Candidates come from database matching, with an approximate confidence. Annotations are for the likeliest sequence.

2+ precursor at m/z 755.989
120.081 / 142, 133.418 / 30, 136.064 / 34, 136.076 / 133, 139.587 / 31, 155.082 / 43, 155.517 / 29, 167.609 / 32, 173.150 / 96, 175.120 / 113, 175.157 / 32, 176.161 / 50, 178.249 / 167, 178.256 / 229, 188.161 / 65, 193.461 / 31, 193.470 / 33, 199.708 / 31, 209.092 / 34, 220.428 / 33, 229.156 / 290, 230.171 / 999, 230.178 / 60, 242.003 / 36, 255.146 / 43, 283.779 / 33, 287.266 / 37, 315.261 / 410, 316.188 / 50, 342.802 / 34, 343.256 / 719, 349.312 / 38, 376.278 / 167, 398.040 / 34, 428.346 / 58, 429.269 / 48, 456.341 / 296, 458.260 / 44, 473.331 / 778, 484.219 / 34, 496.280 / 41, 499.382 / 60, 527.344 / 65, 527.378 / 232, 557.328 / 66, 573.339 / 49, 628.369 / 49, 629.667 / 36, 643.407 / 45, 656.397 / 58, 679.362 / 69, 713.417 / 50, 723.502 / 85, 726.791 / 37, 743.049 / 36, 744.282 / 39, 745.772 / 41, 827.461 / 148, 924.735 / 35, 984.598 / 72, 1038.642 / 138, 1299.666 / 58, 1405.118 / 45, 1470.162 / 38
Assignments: 376.278 [y1 +K(+229.16)], 473.331 [y2 +P], 984.598 [y7], 343.256 [b1 +(+229.16)-L], 456.341 [b2 +L], 527.378 [b3 +A], 723.502 [b5 +PV], 1038.642 [b8 +VTD], 315.261 [a1], 428.346 [a2], 499.382 [a3], 230.171 [whole tag]
Assignment: (+229.16)-LLAPVVTDPK(+229.16)
Probability correct: 0.65
Alternative assignments: (+229.16)-LIAPVVTDPK(+229.16) (0.30)

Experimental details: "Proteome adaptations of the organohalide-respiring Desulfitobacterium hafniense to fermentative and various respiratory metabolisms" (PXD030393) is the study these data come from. Sampled organism(s): Desulfitobacterium hafniense DCB-2. Conditions of this sample: strain: DCB-2; material: cells; extract: OFF-Gel peptide fraction; fraction: 07. Protease: trypsin. Mass spectrometer: Orbitrap Fusion Lumos. Fragmentation method: HCD.